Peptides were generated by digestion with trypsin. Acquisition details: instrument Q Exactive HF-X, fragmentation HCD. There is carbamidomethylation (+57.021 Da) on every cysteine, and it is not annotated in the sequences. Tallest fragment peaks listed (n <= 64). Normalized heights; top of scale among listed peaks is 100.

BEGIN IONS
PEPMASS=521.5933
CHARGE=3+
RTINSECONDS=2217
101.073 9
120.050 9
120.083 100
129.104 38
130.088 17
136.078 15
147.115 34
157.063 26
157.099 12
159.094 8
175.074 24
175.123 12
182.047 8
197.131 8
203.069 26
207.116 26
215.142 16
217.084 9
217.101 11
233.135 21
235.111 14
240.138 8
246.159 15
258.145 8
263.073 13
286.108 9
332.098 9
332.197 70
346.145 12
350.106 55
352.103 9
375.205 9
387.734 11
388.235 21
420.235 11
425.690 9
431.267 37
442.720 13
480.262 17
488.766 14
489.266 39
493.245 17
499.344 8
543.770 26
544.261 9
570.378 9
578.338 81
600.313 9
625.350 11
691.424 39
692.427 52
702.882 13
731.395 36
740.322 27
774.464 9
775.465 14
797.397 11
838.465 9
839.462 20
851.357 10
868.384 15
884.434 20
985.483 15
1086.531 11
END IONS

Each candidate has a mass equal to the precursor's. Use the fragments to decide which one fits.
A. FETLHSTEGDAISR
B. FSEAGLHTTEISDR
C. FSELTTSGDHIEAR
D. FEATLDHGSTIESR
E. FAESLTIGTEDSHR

C

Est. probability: 99%
Interpreted peaks: immonium F 120.083, y_1 175.123, a_2 207.116, b_2-18 217.101, b_2 235.111, y_2 246.159, b_3-18 346.145, y_3 375.205, y_8^2 442.720, y_9^2 493.245, y_10^2 543.770, y_11^2 600.313, y_5 625.350, y_7 797.397, y_8 884.434, y_9 985.483, y_10 1086.531
Apparently also in the isolation window: SDM[+15.9949]IFVGQK (2+), giving y_1 147.115, b_2 203.069, y_3 332.197, b_3 350.106, y_4 431.267, y_5 578.338, y_6 691.424, y_7 838.465